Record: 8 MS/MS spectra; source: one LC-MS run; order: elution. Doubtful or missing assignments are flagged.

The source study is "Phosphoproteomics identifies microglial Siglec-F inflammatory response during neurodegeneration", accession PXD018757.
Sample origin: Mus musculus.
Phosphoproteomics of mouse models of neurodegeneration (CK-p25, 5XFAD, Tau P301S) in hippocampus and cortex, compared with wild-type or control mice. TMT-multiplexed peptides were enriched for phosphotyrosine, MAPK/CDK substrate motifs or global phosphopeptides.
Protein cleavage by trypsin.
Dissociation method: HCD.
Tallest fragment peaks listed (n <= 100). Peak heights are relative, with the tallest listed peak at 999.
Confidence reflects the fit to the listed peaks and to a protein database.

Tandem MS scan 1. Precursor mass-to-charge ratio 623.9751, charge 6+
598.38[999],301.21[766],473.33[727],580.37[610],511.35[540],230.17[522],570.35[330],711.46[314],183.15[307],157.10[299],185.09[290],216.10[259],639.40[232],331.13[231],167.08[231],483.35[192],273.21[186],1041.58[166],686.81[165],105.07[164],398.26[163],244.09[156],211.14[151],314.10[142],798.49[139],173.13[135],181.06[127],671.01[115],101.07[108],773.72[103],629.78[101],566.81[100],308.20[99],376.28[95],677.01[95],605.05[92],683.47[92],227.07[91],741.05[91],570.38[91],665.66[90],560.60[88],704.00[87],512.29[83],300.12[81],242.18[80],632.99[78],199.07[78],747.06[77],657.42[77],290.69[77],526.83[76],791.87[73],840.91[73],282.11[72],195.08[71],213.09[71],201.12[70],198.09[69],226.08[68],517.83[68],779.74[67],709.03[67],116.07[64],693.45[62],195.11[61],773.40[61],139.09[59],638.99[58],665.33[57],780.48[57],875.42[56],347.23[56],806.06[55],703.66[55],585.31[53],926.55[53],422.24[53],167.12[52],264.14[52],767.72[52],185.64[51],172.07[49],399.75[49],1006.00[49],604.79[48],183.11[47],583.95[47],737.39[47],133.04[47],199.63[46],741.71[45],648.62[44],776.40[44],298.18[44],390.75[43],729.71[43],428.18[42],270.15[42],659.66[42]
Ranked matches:
#1 (tmt)-APISLSQDPSPPLNGSTTSC(cam)GPDRRT(ph)PS(ph)PK(tmt)	uncertain, 60%
#2 (tmt)-APISLSQDPSPPLNGSTTS(ph)C(cam)GPDRRTPS(ph)PK(tmt)	outside chance, 10%
#3 (tmt)-APISLSQDPS(ph)PPLNGSTTSC(cam)GPDRRTPS(ph)PK(tmt)	outside chance, 5%
The doubt is over which residue is modified.
Peak identities, assuming the first: 101.07 = immonium Q | 133.04 = immonium C(cam) | 157.10 = int(PS-CO) | 167.08 = int(PS-H2O) | 167.12 = int(PP-CO) | 172.07 = int(NG) | 173.13 = int(IS-CO) | 183.11 = int(IS-H2O) | 183.15 = int(PI-CO) | 185.09 = int(PS) | 195.11 = int(PP) | 198.09 = int(SQ-H2O) | 201.12 = int(IS) | 211.14 = int(PI) | 213.09 = int(DP) | 216.10 = int(SQ) | 230.17 = intact tag | 244.09 = int(QD) | 273.21 = a(1) | 282.11 = int(DPS-H2O) | 298.18 = int(PIS) | 300.12 = int(DPS) | 301.21 = b(1) | 308.20 = int(PPL) | 331.13 = int(SQD) | 376.28 = y(1) | 398.26 = b(2) | 422.24 = int(PPLN) | 428.18 = int(SQDP) | 473.33 = y(2) | 483.35 = a(3) | 511.35 = b(3) | 566.81 = y(7)-H3PO4++ | 570.38 = a(4) | 580.37 = b(4)-H2O | 598.38 = b(4) | 639.40 = y(4)-H3PO4 | 683.47 = a(5) | 693.45 = b(5)-H2O | 711.46 = b(5) | 737.39 = y(4) | 780.48 = b(6)-H2O | 798.49 = b(6) | 875.42 = y(13)-H3PO4++ | 926.55 = b(7) | 1041.58 = b(8)

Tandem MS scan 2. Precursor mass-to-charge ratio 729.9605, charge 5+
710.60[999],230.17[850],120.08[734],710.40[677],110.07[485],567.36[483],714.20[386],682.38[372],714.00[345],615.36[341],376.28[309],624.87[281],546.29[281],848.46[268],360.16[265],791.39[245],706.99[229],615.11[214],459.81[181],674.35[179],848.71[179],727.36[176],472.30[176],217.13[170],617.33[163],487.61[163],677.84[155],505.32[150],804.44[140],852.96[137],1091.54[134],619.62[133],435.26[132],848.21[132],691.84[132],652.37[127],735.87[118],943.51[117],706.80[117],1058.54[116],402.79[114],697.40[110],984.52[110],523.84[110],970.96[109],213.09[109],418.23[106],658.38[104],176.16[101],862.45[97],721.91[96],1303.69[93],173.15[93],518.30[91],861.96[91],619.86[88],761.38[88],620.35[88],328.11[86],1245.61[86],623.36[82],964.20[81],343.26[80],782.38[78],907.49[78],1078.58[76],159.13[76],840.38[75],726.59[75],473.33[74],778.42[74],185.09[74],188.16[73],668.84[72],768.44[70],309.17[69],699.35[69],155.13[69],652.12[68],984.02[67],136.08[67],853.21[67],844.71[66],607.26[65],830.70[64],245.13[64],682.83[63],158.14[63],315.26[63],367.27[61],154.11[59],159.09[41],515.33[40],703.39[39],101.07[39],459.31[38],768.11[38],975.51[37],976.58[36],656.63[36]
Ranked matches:
#1 (tmt)-MGQAGST(ph)ISNSHAQPFDFPDDSQNAK(tmt)K(tmt)	outside chance, 35%
#2 (tmt)-MGQAGSTIS(ph)NSHAQPFDFPDDSQNAK(tmt)K(tmt)	outside chance, 30%
#3 (tmt)-MGQAGSTISNS(ph)HAQPFDFPDDSQNAK(tmt)K(tmt)	outside chance, 25%
The doubt is over which residue is modified.
Peak identities, assuming the first: 101.07 = immonium Q | 110.07 = immonium H | 120.08 = immonium F | 230.17 = intact tag | 328.11 = int(PDD) | 360.16 = int(PFD) | 367.27 = y(2)++ | 376.28 = y(1) | 402.79 = y(3)++ | 418.23 = b(2) | 459.81 = y(4)++ | 487.61 = y(9)+++ | 515.33 = y(5)-NH3++ | 518.30 = a(3) | 523.84 = y(5)++ | 546.29 = b(3) | 567.36 = y(6)++ | 617.33 = b(4) | 624.87 = y(7)++ | 674.35 = b(5) | 682.38 = y(8)++ | 691.84 = b(12)-H3PO4++ | 721.91 = y(9)-H2O++ | 727.36 = b(13)-H3PO4++ | 761.38 = b(6) | 791.39 = b(14)-H3PO4++ | 804.44 = y(10)++ | 840.38 = b(14)++ | 861.96 = y(11)++ | 970.96 = b(17)-H3PO4++ | 975.51 = y(13)-NH3++ | 984.02 = y(13)++ | 984.52 = y(13)++ iso1 | 1245.61 = b(11)-H3PO4

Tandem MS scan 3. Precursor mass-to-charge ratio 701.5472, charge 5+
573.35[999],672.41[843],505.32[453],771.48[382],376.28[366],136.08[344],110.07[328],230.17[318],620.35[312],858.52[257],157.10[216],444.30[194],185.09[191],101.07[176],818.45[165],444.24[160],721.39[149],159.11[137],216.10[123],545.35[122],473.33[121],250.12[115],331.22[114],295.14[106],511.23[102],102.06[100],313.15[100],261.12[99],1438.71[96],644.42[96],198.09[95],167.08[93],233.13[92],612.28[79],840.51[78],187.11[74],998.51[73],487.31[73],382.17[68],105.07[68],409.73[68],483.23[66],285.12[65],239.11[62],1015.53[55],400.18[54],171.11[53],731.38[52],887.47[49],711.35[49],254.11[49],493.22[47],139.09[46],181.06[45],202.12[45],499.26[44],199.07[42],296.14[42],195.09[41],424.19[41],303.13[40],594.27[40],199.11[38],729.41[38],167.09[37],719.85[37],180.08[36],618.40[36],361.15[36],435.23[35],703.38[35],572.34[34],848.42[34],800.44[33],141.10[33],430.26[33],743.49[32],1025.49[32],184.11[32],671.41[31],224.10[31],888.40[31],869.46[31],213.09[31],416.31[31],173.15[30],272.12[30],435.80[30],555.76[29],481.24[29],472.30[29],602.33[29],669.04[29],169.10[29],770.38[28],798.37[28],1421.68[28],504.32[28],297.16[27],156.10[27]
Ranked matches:
#1 (tmt)-TLEVVSPSQSVTGSAGHTPYYQS(ph)PTDEK(tmt)	secure, 99%
Peak identities: 101.07 = immonium Q | 102.06 = immonium E | 110.07 = immonium H | 136.08 = immonium Y | 157.10 = int(SP-CO) | 159.11 = int(VS-CO) | 167.08 = int(SP-H2O) | 167.09 = int(GH-CO) | 169.10 = int(VS-H2O) | 171.11 = int(TP-CO) | 185.09 = int(SP) | 187.11 = int(VS) | 195.09 = int(GH) | 198.09 = int(SQ-H2O) | 199.11 = int(TP) | 216.10 = int(SQ) | 230.17 = intact tag | 233.13 = int(PY-CO) | 239.11 = int(HT) | 254.11 = int(SPS-H2O) | 261.12 = int(PY) | 272.12 = int(SPS) | 285.12 = int(SQS-H2O) | 295.14 = int(PSQ-H2O) | 296.14 = int(GHT) | 303.13 = int(SQS) | 313.15 = int(PSQ) | 331.22 = b(1) | 376.28 = y(1) | 400.18 = int(SPSQ) | 409.73 = y(5)++ | 416.31 = a(2) | 424.19 = int(PYY) | 444.24 = y(6)-H3PO4++ | 444.30 = b(2) | 487.31 = y(2)-H2O | 505.32 = y(2) | 545.35 = a(3) | 573.35 = b(3) | 602.33 = y(3)-H2O | 620.35 = y(3) | 644.42 = a(4) | 672.41 = b(4) | 703.38 = y(4)-H2O | 719.85 = y(10)-H3PO4++ | 721.39 = y(4) | 743.49 = a(5) | 770.38 = y(11)-H3PO4++ | 771.48 = b(5) | 800.44 = y(5)-H2O | 818.45 = y(5) | 840.51 = b(6)-H2O | 858.52 = b(6) | 887.47 = y(6)-H3PO4 | 1015.53 = y(7)-H3PO4 | 1025.49 = y(17)-H3PO4++ | 1438.71 = y(10)-H3PO4

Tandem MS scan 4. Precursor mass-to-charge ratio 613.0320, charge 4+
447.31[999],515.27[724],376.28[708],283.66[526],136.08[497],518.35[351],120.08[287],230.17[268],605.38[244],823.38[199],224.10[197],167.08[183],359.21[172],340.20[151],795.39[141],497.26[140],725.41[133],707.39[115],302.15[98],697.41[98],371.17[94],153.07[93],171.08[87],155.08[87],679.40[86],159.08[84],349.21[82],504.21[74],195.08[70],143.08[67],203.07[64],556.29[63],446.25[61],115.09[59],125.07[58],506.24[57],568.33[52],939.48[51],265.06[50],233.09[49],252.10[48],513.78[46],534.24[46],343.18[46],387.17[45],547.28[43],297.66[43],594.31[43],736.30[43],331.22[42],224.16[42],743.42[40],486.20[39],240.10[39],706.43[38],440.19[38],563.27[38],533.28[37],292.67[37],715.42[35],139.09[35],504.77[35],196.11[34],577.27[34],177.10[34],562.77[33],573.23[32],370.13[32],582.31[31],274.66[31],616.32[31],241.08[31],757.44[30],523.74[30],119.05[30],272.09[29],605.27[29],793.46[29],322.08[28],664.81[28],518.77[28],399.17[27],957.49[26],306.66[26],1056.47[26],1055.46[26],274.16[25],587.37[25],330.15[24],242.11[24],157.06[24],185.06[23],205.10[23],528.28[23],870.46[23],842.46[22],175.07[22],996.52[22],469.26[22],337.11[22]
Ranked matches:
#1 (tmt)-ESS(ph)PLYS(ph)PGFSDSTSAAK(tmt)	probable, 90%
#2 (tmt)-ESS(ph)PLY(ph)SPGFSDSTSAAK(tmt)	outside chance, 5%
The doubt is over which residue is modified.
Peak identities, assuming the first: 115.09 = int(AA-CO) | 120.08 = immonium F | 136.08 = immonium Y | 143.08 = int(AA) | 155.08 = int(PG) | 159.08 = int(SA) | 175.07 = int(SD-CO) | 177.10 = int(GF-CO) | 185.06 = int(SD-H2O) | 203.07 = int(SD) | 205.10 = int(GF) | 224.16 = y(2)++ | 230.17 = intact tag | 265.06 = int(S(ph)P) | 302.15 = int(PGF) | 322.08 = int(S(ph)PG) | 331.22 = a(1) | 359.21 = b(1) | 376.28 = y(1) | 446.25 = b(2) | 447.31 = y(2) | 504.21 = int(PGFSD) | 515.27 = b(3)-H3PO4 | 518.35 = y(3) | 587.37 = y(4)-H2O | 605.38 = y(4) | 706.43 = y(5) | 725.41 = b(5)-H3PO4 | 793.46 = y(6) | 795.39 = a(5) | 823.38 = b(5) | 1055.46 = b(7)-H3PO4 | 1056.47 = b(7)-H3PO4 iso1

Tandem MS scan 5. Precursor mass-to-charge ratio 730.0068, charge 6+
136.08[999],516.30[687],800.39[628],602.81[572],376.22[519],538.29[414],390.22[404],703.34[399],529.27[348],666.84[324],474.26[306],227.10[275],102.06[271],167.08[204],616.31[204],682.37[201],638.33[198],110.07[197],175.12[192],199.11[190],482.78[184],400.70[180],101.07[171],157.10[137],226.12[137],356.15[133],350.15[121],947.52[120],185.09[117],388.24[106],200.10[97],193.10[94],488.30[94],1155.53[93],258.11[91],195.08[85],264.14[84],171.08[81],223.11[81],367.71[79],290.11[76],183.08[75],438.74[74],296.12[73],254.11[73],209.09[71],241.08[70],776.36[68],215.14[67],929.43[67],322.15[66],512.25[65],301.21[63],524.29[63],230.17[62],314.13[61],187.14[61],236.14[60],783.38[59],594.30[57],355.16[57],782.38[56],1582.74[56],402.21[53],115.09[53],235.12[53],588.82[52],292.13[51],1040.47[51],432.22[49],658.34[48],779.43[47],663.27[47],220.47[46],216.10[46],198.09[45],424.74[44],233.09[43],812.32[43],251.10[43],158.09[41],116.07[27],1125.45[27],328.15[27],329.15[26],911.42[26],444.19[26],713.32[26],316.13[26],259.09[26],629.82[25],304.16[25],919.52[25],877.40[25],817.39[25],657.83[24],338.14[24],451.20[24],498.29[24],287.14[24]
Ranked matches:
#1 (tmt)-ASQPS(ph)PPAQEAGYSTLAQSYTPDHPSELPEEPSSPQER	probable, 90%
Peak identities: 101.07 = immonium Q | 102.06 = immonium E | 110.07 = immonium H | 136.08 = immonium Y | 157.10 = int(PS-CO) | 158.09 = y(1)-NH3 | 167.08 = int(PS-H2O) | 175.12 = y(1) | 185.09 = int(PS) | 187.14 = int(TL-CO) | 198.09 = int(SQ-H2O) | 199.11 = int(TP) | 200.10 = int(AQ) | 209.09 = int(PE-H2O) | 215.14 = int(TL) | 216.10 = int(SQ) | 223.11 = int(YS-CO) | 226.12 = int(QP) | 227.10 = int(PE) | 230.17 = intact tag | 233.09 = int(YS-H2O) | 235.12 = int(HP) | 241.08 = int(EE-H2O) | 251.10 = int(YS) | 258.11 = int(QE) | 259.09 = int(EE) | 287.14 = y(2)-NH3 | 292.13 = int(AGY) | 296.12 = int(TPD-H2O) | 301.21 = b(1) | 304.16 = y(2) | 314.13 = int(TPD) | 322.15 = int(HPS) | 329.15 = int(AQE) | 338.14 = int(PEE-H2O) | 350.15 = int(PDH) | 355.16 = int(PQE) | 356.15 = int(PEE) | 388.24 = b(2) | 400.70 = y(7)++ | 432.22 = y(3) | 451.20 = int(TPDH) | 488.30 = a(3) | 498.29 = b(3)-H2O | 512.25 = y(4)-NH3 | 516.30 = b(3) | 529.27 = y(4) | 616.31 = y(5) | 663.27 = int(PDHPSE) | 682.37 = b(5)-H3PO4 | 703.34 = y(6) | 779.43 = b(6)-H3PO4 | 782.38 = y(7)-H2O | 800.39 = y(7) | 877.40 = b(6) | 911.42 = y(8)-H2O | 929.43 = y(8) | 947.52 = b(8)-H3PO4 | 1040.47 = y(9)-H2O | 1155.53 = y(10)

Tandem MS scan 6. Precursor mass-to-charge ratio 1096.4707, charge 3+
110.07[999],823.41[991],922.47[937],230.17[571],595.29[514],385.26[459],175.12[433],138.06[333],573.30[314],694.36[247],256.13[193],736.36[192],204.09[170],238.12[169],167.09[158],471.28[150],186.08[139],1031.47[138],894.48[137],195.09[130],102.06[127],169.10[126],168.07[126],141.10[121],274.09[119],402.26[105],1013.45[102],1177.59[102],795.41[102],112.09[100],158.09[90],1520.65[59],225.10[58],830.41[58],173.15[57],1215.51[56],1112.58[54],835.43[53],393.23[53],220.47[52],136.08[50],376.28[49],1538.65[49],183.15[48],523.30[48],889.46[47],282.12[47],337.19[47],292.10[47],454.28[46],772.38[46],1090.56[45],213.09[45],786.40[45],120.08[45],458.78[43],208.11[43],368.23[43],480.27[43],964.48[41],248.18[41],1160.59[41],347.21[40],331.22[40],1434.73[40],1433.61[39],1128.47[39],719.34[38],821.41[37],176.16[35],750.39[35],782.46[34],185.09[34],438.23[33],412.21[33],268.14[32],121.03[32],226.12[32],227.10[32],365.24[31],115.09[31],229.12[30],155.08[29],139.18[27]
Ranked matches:
#1 (tmt)-YSDVEVPASVTGHSFAS(ph)DGDSGTC(cam)S(ph)PLR	uncertain, 50%
#2 (tmt)-YSDVEVPASVTGHS(ph)FASDGDSGTC(cam)S(ph)PLR	uncertain, 45%
The doubt is over which residue is modified.
Peak identities, assuming the first: 102.06 = immonium E | 110.07 = immonium H | 112.09 = immonium R-NH3 | 120.08 = immonium F | 136.08 = immonium Y | 141.10 = int(PA-CO) | 158.09 = y(1)-NH3 | 167.09 = int(GH-CO) | 169.10 = int(PA) | 175.12 = y(1) | 195.09 = int(GH) | 225.10 = int(HS) | 229.12 = int(VE) | 230.17 = intact tag | 238.12 = int(PAS-H2O) | 256.13 = int(PAS) | 282.12 = int(GHS) | 365.24 = a(1) | 368.23 = y(3)-NH3 | 385.26 = y(3) | 393.23 = b(1) | 454.28 = y(4)-H3PO4 | 480.27 = b(2) | 595.29 = b(3) | 694.36 = b(4) | 772.38 = y(7)-H3PO4 | 786.40 = b(13)++ | 795.41 = a(5) | 823.41 = b(5) | 894.48 = a(6) | 922.47 = b(6) | 1031.47 = y(10)-H3PO4 | 1090.56 = b(8) | 1177.59 = b(9) | 1434.73 = b(12)

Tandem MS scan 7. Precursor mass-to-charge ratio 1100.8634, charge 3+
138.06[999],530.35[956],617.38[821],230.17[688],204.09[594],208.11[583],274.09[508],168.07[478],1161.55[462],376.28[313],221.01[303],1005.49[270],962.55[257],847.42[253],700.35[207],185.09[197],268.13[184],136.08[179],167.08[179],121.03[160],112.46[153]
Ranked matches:
#1 (tmt)-GYSYFTGSS(ph)PPLSPSTPSESPTFSPGK(tmt)	outside chance, 35%
#2 (tmt)-GYSYFTGSSPPLSPSTPSES(ph)PTFSPGK(tmt)	outside chance, 20%
#3 (tmt)-GYSYFTGSSPPLS(ph)PSTPSESPTFSPGK(tmt)	outside chance, 10%
#4 (tmt)-GYSYFTGS(ph)SPPLSPSTPSESPTFSPGK(tmt)	outside chance, 10%
The doubt is over which residue is modified.
Peak identities, assuming the first: 136.08 = immonium Y | 167.08 = int(SP-H2O) | 185.09 = int(SP) | 230.17 = intact tag | 376.28 = y(1) | 530.35 = y(3) | 617.38 = y(4) | 700.35 = b(4) | 847.42 = b(5) | 962.55 = y(7) | 1005.49 = b(7) | 1161.55 = b(9)-H3PO4

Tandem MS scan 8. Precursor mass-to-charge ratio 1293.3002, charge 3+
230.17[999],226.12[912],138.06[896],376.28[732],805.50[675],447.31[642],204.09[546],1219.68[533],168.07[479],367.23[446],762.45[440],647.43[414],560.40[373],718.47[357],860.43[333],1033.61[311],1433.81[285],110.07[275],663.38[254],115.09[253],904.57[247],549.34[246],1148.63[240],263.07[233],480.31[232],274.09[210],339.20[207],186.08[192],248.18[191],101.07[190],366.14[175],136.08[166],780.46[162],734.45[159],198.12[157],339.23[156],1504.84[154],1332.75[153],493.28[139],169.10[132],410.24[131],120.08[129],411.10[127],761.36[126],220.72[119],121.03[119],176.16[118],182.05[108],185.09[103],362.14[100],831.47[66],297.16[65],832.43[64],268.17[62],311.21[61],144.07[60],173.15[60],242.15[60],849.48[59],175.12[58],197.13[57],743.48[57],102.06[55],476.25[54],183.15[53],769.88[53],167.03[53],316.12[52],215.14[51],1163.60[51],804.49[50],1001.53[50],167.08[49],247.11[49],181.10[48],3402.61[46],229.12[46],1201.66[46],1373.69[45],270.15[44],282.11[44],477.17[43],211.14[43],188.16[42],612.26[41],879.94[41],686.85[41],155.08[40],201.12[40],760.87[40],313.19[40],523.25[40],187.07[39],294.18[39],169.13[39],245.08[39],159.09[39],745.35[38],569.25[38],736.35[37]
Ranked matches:
#1 (tmt)-HLS(ph)NVSSTGS(ph)IDM(ox)VDSPQLATLADEVSASLAK(tmt)	outside chance, 35%
#2 (tmt)-HLS(ph)NVSS(ph)TGSIDM(ox)VDSPQLATLADEVSASLAK(tmt)	outside chance, 25%
#3 (tmt)-HLS(ph)NVSST(ph)GSIDM(ox)VDSPQLATLADEVSASLAK(tmt)	outside chance, 20%
#4 (tmt)-HLS(ph)NVSSTGSIDM(ox)VDS(ph)PQLATLADEVSASLAK(tmt)	outside chance, 15%
The doubt is over which residue is modified.
Peak identities, assuming the first: 101.07 = immonium Q | 102.06 = immonium E | 110.07 = immonium H | 167.08 = int(SP-H2O) | 185.09 = int(SP) | 187.07 = int(AD) | 197.13 = int(TL-H2O) | 198.12 = int(PQ-CO) | 201.12 = int(SL) | 215.14 = int(TL) | 226.12 = int(PQ) | 229.12 = int(ID) | 230.17 = intact tag | 242.15 = int(QL) | 245.08 = int(DE) | 247.11 = int(M(ox)V) | 263.07 = int(DM(ox)) | 313.19 = int(QLA) | 316.12 = int(ADE) | 339.20 = int(PQL) | 339.23 = a(1) | 362.14 = int(DM(ox)V) | 367.23 = b(1) | 376.28 = y(1) | 410.24 = int(PQLA) | 447.31 = y(2) | 477.17 = int(DM(ox)VD) | 480.31 = b(2) | 549.34 = b(3)-H3PO4 | 560.40 = y(3) | 647.43 = y(4) | 663.38 = b(4)-H3PO4 | 718.47 = y(5) | 745.35 = b(12)-H3PO4++ | 761.36 = b(4) | 762.45 = b(5)-H3PO4 | 805.50 = y(6) | 832.43 = a(5) | 849.48 = b(6)-H3PO4 | 860.43 = b(5) | 904.57 = y(7) | 1033.61 = y(8) | 1148.63 = y(9) | 1201.66 = y(10)-H2O | 1219.68 = y(10) | 1332.75 = y(11) | 1433.81 = y(12) | 1504.84 = y(13)